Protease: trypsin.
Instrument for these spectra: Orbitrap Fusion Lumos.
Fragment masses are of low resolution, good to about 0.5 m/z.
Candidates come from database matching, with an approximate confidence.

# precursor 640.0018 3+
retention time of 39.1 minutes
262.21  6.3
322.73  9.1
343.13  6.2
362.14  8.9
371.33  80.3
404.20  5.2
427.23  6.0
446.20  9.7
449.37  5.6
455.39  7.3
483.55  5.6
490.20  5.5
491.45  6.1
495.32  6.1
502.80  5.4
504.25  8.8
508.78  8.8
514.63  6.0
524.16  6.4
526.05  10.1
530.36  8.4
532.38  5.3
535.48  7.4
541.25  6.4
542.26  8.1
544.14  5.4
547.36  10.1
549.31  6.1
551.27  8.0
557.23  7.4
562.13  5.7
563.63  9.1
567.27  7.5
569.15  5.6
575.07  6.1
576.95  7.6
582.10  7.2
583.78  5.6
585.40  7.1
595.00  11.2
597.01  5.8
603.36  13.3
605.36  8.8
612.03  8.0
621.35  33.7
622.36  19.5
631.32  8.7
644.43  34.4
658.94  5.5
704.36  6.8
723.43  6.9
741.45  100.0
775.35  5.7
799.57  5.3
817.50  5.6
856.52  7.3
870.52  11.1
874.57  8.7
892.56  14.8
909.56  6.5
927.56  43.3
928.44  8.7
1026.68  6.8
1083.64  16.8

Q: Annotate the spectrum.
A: y4 at 446.20, y5 +T at 547.36, y6 +P at 644.43, y6²⁺ at 322.73, y7 +P at 741.45, y7²⁺ at 371.33, y8 +E at 870.52, y9 +G at 927.56, y10 +V at 1026.68, y11 +G at 1083.64, y11²⁺ at 542.26, b9 at 892.56, y5-NH3 at 530.36, y7-H2O at 723.43, y9-H2O at 909.56, b6-H2O at 605.36, b7-H2O at 704.36, b8-H2O at 817.50, b9-H2O at 874.57, y9 M+1 at 928.44

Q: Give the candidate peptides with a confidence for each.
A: SSSVFDVLGVGEPPTAISR
How sure: high, 99%
Runners-up: none in contention